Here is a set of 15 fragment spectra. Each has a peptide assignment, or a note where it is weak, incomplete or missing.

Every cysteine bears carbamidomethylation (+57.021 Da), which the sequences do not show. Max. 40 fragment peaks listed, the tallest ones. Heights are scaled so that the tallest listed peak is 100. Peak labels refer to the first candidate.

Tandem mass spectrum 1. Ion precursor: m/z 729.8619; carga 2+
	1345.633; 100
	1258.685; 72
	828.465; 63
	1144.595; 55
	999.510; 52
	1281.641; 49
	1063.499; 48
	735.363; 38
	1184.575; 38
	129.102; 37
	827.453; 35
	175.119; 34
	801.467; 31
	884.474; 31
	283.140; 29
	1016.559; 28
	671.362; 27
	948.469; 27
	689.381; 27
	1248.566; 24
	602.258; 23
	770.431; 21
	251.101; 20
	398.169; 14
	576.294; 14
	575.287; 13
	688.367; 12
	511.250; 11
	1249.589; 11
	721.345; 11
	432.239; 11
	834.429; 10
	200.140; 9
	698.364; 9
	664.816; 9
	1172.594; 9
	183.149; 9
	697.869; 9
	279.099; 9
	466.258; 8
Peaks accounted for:
y1 +R	175.12
y3 +AW	432.24
y6 +GM(ox)V	735.36
y7 +V	834.43
y8 +N	948.47
y9 +N(deam)	1063.50
y11 +GQ	1248.57
y12 +P	1345.63
b5	511.25
y6-CH4SO	671.36
y7-CH4SO	770.43
y8-CH4SO	884.47
y11-CH4SO	1184.58
y12-CH4SO	1281.64
y12-NH3²⁺	664.82
a2	183.15
parent-NH3²⁺	721.35
int PGQ	283.14
int PGQN(deam)	398.17
Call: LPGQN(deam)NVGM(ox)VAWR - 95%
Precursor error: +0.5 ppm
Bonds covered: 8 of 12

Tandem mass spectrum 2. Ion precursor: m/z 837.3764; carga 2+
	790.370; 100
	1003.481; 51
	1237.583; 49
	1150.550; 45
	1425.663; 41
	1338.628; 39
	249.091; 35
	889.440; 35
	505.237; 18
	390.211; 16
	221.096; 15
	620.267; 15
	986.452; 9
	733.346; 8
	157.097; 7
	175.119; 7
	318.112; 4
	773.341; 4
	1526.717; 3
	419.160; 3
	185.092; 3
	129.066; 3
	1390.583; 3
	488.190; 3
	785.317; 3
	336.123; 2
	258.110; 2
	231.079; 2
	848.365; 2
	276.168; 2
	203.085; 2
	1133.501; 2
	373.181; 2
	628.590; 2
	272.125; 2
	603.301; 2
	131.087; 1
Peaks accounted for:
y1 +R	175.12
y2 +T	276.17
y3 +N	390.21
y4 +D	505.24
y5 +N(deam)	620.27
y6 +L	733.35
y7 +G	790.37
y8 +V	889.44
y9 +N	1003.48
y10 +F	1150.55
y11 +S	1237.58
y12 +T	1338.63
y13 +S	1425.66
y14 +T	1526.72
b2 +M(ox)T	249.09
b3 +S	336.12
b7	785.32
y3-NH3	373.18
y7-NH3	773.34
y9-NH3	986.45
b2-CH4SO	185.09
b2-H2O	231.08
b3-CH4SO	272.13
b3-H2O	318.11
b4-H2O	419.16
a2	221.10
int VG	157.10
Call: M(ox)TSTSFNVGLN(deam)DNTR - 99%
Precursor error: +1.2 ppm
Bonds covered: 14 of 14
Source protein: Microtubule-associated protein Jupiter (LOC113499617, A0A7E5W639)
Residues: 14-28

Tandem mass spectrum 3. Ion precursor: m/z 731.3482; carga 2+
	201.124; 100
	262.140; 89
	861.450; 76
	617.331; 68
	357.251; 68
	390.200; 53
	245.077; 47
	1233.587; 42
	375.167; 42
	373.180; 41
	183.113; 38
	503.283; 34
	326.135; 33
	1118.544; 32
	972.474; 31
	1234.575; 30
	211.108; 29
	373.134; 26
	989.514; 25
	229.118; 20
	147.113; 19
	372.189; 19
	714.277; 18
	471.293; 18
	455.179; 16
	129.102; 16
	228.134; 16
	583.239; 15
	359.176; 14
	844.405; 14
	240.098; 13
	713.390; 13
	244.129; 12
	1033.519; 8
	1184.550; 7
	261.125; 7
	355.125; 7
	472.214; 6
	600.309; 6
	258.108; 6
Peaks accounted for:
y1 +K	147.11
y2 +N(deam)	262.14
y3 +Q	390.20
y4 +I	503.28
y5 +N	617.33
y7 +ML	861.45
y8 +Q	989.51
y9 +E	1118.54
y10 +D	1233.59
b2 +EV	229.12
y1-H2O	129.10
y2-H2O	244.13
y3-H2O	372.19
y5-NH3	600.31
y6-NH3	713.39
y8-NH3	972.47
b2-H2O	211.11
b3-H2O	326.14
b4-H2O	455.18
b5-H2O	583.24
b6-H2O	714.28
a2	201.12
int LN	228.13
int EQ-H2O	240.10
int DE	245.08
int EQ	258.11
int DEQ-H2O	355.13
int MLN	359.18
int DEQ	373.13
Call: EVDEQMLNIQN(deam)K - 99%
Precursor error: +0.1 ppm
Bonds covered: 9 of 11

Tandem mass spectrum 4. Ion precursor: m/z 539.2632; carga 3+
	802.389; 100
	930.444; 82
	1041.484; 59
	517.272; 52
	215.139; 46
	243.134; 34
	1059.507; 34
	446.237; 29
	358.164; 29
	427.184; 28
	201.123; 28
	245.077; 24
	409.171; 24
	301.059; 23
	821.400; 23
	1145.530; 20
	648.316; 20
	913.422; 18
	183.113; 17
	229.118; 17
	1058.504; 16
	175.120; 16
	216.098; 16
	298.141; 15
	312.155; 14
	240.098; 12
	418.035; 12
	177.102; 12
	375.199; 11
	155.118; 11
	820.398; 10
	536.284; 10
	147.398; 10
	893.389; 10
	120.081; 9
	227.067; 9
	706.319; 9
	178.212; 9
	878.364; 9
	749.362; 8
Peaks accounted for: nothing assigned
Call: unassigned

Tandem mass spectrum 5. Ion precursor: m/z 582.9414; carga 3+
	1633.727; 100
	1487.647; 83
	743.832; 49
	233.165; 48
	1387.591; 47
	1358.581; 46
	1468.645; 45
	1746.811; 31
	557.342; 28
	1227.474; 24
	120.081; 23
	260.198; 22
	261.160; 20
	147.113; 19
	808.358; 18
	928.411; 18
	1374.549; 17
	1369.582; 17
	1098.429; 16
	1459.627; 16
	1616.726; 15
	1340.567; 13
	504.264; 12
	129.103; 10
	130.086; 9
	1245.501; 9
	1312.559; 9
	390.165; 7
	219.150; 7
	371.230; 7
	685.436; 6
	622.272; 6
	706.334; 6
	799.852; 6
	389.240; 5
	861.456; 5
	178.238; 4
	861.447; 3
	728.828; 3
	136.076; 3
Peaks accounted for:
y1 +K	147.11
y2 +I	260.20
y3 +E	389.24
y4 +D	504.26
y13	1387.59
y14²⁺ +V	743.83
y15 +F	1633.73
b2 +IF	261.16
b9	928.41
b13	1358.58
y1-H2O	129.10
y1-NH3	130.09
y3-H2O	371.23
y12-H2O	1312.56
y13-H2O	1369.58
y14-H2O	1468.65
y15-H2O²⁺	808.36
b13-H2O	1340.57
a2	233.17
parent	1746.81
immonium F	120.08
Call: IFVGGLSSEISDDEIK, carrying a calcium ion in place of two protons (+37.947 Da) at an undetermined site - 90%

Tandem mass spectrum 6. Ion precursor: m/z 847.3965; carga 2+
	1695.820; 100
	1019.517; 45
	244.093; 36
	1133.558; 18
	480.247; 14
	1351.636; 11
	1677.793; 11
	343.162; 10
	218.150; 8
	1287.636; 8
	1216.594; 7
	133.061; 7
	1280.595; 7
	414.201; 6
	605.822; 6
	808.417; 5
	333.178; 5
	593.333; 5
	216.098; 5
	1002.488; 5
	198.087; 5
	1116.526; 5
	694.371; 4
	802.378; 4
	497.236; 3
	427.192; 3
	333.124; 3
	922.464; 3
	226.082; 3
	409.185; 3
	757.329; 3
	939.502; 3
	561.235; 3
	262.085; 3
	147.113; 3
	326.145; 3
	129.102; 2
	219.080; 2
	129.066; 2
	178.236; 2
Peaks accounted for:
y1 +K	147.11
y2 +A	218.15
y3 +D	333.18
y4 +F	480.25
y5 +I	593.33
y6 +T	694.37
y7 +N	808.42
y8 +N	922.46
y9 +P	1019.52
y10 +N	1133.56
y11 +M(ox)	1280.60
y12 +A	1351.64
b2 +N(deam)Q	244.09
b3 +V	343.16
b4 +A	414.20
b5 +M(ox)	561.24
y1-H2O	129.10
y9-NH3	1002.49
y10-NH3	1116.53
y11-CH4SO	1216.59
y12-CH4SO	1287.64
b2-H2O	226.08
b5-CH4SO	497.24
a2	216.10
int AM(ox)	219.08
int M(ox)N	262.09
int NPN	326.15
int AM(ox)N	333.12
int PNNT	427.19
Call: N(deam)QVAM(ox)NPNNTIFDAK - 90%; else NQ(deam)VAM(ox)NPNNTIFDAK - 10%
Precursor error: +0.4 ppm
Bonds covered: 13 of 14

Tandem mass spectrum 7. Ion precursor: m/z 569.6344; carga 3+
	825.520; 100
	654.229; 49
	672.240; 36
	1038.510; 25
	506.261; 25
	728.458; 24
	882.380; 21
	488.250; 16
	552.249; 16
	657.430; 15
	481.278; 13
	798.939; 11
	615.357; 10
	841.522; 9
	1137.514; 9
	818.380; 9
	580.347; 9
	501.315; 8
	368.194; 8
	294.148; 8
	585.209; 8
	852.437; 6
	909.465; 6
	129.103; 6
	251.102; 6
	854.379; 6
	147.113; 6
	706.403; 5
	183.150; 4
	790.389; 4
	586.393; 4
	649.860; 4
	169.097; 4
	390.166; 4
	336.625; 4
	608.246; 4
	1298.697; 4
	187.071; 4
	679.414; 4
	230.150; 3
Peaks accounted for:
y1 +K	147.11
y6	586.39
y7 +A	657.43
y9 +PA	825.52
b5	585.21
b6 +S	672.24
b6²⁺	336.63
b8 +PI	882.38
y1-H2O	129.10
b6-CH4SO	608.25
b6-H2O	654.23
b8-CH4SO	818.38
b11-H2O²⁺	552.25
a8	854.38
int PA	169.10
int PAAGA	368.19
int PAAGAI	481.28
Call: HM(ox)N(deam)GQSPIPAAGAIVVK - 80%; else something unlisted - 20%

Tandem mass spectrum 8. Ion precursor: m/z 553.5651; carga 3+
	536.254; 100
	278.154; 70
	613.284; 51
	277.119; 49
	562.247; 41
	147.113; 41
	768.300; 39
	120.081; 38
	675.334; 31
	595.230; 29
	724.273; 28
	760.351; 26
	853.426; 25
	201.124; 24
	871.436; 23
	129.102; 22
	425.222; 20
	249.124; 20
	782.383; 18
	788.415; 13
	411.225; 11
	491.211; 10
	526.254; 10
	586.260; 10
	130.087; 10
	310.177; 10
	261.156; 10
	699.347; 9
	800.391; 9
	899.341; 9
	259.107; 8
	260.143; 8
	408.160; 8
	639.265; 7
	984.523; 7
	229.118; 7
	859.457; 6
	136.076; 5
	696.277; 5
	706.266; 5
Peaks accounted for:
y1 +K	147.11
y2 +Y	310.18
y3 +T	411.23
y4 +D	526.25
y5 +S	613.28
y6 +F	760.35
b7	768.30
b8 +M	899.34
y1-H2O	129.10
y1-NH3	130.09
int EMF	408.16
immonium F	120.08
immonium Y	136.08
Call: DIITGDEMFSDTYK and an aluminium ion in place of three protons (+23.958 Da), position not fixed by the fragments - 90%

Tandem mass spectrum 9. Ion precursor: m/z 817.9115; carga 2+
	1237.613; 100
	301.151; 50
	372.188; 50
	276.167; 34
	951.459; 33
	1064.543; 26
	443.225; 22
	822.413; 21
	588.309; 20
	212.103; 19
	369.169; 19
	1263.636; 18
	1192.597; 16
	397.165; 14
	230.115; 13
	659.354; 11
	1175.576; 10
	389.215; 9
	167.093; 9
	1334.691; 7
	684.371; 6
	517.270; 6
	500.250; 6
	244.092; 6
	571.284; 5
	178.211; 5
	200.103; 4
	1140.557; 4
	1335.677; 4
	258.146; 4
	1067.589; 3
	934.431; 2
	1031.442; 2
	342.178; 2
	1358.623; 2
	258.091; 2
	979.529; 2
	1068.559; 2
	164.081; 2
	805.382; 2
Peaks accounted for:
y3 +NQK	389.22
y4 +Q	517.27
y5 +A	588.31
y6 +A	659.35
y7 +Y	822.41
y8 +E	951.46
y9 +I	1064.54
y10 +Q	1192.60
y11 +A	1263.64
y12 +A	1334.69
b2 +(carb)-SV	230.12
b3 +A	301.15
b4 +A	372.19
b5 +A	443.23
b6 +Q	571.28
b7 +I	684.37
y2-NH3	258.15
y4-NH3	500.25
y7-NH3	805.38
y8-NH3	934.43
y10-NH3	1175.58
b2-H2O	212.10
int AQ	200.10
int AAAQ	342.18
Call: (carb)-SVAAAQIEYAAQNQK - 90%
Precursor error: +1.5 ppm
Bonds covered: 11 of 14
Source protein: Eukaryotic translation initiation factor 3 subunit M (LOC113508254, A0A7E5X1G5)
Residues: 371-385

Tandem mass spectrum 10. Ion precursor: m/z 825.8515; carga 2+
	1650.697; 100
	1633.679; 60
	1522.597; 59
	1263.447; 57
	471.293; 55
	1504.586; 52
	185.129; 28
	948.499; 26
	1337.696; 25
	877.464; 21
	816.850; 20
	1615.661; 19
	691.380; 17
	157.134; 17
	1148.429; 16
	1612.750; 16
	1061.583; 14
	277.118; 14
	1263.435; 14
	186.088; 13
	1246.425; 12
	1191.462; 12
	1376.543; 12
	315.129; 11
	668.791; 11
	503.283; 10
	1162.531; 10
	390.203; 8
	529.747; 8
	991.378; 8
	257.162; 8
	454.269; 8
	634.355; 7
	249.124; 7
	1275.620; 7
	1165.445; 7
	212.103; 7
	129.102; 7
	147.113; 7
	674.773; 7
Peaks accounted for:
y1 +K	147.11
y4 +DLQ	503.28
y10²⁺	668.79
b2 +NA	186.09
b3 +E	315.13
b9	1148.43
b10 +D	1263.45
b11 +L	1376.54
b12 +Q	1504.59
y1-H2O	129.10
y2-H2O	257.16
b10-NH3	1246.43
parent-H2O²⁺	816.85
parent	1650.70
int FLE	390.20
Call: NAEYDQFLEDLQK plus a calcium ion in place of two protons (+37.947 Da), site not determined - 90%

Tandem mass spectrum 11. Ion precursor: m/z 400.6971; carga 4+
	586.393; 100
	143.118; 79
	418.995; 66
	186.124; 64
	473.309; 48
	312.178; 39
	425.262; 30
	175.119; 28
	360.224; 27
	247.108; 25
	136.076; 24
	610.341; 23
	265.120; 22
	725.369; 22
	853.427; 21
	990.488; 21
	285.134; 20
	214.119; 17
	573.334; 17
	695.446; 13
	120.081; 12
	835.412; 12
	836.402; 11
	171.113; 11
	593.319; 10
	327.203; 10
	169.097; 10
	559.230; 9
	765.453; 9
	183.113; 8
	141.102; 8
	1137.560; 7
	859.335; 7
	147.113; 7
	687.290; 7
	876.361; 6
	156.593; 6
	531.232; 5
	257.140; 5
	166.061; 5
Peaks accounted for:
y1 +R	175.12
y2 +H	312.18
y2²⁺	156.59
y3 +I	425.26
y5 +GQ	610.34
y6 +N(deam)	725.37
y7 +Q	853.43
y8 +H	990.49
y9 +F	1137.56
b2 +GL	171.11
y5-NH3	593.32
y7-NH3	836.40
a2	143.12
immonium F	120.08
immonium Y	136.08
Call: GLEYFHQN(deam)GQIHR - 99%
Precursor error: +0.2 ppm
Bonds covered: 9 of 12

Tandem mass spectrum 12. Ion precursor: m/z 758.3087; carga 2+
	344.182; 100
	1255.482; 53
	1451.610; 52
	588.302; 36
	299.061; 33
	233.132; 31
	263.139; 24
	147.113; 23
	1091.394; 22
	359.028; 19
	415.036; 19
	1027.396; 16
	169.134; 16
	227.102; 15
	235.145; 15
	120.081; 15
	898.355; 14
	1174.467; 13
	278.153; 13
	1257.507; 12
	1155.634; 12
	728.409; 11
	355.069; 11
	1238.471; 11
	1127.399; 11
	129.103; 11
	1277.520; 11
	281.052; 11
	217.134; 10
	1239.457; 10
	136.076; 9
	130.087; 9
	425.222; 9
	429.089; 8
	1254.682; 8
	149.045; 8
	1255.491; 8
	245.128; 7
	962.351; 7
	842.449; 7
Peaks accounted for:
y1 +K	147.11
y2 +M	278.15
y3 +F	425.22
y10	1255.49
b8	962.35
b9 +E	1091.39
b10 +F	1238.47
y1-H2O	129.10
y1-NH3	130.09
b8-CH4SO	898.36
b9-CH4SO	1027.40
b10-CH4SO	1174.47
a2	233.13
immonium F	120.08
Call: M(ox)ISSENFDEFMK and a sodium ion in place of a proton (+21.982 Da), position not fixed by the fragments - 40%; else something unlisted - 60%

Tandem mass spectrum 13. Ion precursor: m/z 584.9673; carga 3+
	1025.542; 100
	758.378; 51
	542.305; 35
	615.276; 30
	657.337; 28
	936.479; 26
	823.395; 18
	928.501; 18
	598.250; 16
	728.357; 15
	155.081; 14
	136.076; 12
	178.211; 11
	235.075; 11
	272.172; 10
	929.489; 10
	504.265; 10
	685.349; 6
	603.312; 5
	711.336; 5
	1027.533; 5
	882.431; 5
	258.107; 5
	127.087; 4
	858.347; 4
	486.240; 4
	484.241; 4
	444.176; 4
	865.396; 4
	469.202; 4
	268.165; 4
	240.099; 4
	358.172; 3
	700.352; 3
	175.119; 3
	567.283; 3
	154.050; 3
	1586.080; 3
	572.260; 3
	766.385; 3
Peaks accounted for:
y1 +R	175.12
y2 +P	272.17
y5 +GNV	542.31
y6 +D	657.34
y7 +T	758.38
y9 +GL	928.50
y10 +P	1025.54
b3 +(carb)-KGE	358.17
b4 +Q	486.24
b5 +E	615.28
b6 +I	728.36
b8 +PG	882.43
y10-H2O²⁺	504.27
b4-NH3	469.20
b5-NH3	598.25
b6-NH3	711.34
b8-NH3	865.40
int PG-CO	127.09
int PG	155.08
int EQ-H2O	240.10
int EQ	258.11
int IPG	268.17
int GEQE	444.18
int PGLTD	484.24
Call: (carb)-KGEQEIPGLTDGNVPR - 90%
Precursor error: -0.1 ppm
Bonds covered: 11 of 15

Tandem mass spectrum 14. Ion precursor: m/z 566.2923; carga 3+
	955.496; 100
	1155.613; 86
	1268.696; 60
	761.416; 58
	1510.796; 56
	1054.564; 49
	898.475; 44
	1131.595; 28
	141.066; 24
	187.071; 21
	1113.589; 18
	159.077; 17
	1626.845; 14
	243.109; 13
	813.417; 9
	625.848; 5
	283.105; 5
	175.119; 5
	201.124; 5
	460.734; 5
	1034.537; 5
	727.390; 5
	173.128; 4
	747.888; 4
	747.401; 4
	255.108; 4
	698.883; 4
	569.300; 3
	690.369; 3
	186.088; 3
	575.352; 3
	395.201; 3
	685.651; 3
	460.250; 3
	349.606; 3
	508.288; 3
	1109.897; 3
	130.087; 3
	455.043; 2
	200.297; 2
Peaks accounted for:
y1 +R	175.12
y5	575.35
y7 +GE	761.42
y8 +H	898.48
y9 +G	955.50
y10 +V	1054.56
y11 +T	1155.61
y12 +L	1268.70
y13²⁺ +Q	698.88
y14²⁺ +G	727.39
y15 +G	1510.80
y16²⁺ +N(deam)	813.42
b2 +AN(deam)	187.07
y11-H2O²⁺	569.30
y12-H2O²⁺	625.85
y13-NH3²⁺	690.37
b4-H2O	283.11
a2	159.08
int TV-CO	173.13
int GQ	186.09
int TV	201.12
int GGQ	243.11
Call: AN(deam)GGQLTVGHGETVTVR - 90%
Precursor error: +0.6 ppm
Bonds covered: 12 of 16
Source protein: Golgi resident protein GCP60 isoform X1 (LOC113496039, A0A7E5VRJ0)
Residues: 331-347

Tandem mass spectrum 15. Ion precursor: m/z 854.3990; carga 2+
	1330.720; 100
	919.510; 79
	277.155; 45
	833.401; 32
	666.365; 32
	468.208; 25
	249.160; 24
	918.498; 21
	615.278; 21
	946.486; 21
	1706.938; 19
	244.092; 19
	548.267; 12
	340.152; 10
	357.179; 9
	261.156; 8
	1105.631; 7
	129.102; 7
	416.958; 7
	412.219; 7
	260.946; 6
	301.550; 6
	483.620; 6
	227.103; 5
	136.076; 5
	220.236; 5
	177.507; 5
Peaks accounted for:
y2 +NK	261.16
y5 +GTE	548.27
y8 +GLD	833.40
y9 +L	946.49
b3 +(pyro)-EID	340.15
b4 +Q	468.21
b5 +F	615.28
y1-H2O	129.10
int IDQ	357.18
Call: (pyro)-EIDQFM(ox)LGLDGTENK - 75%; else something unlisted - 25%

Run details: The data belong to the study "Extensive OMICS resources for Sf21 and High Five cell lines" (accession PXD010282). Organisms in this study: Spodoptera frugiperda and Trichoplusia ni. Protease used: trypsin. The peak lists were processed by MaxQuant, which moves fragments of known charge to their 1+ m/z.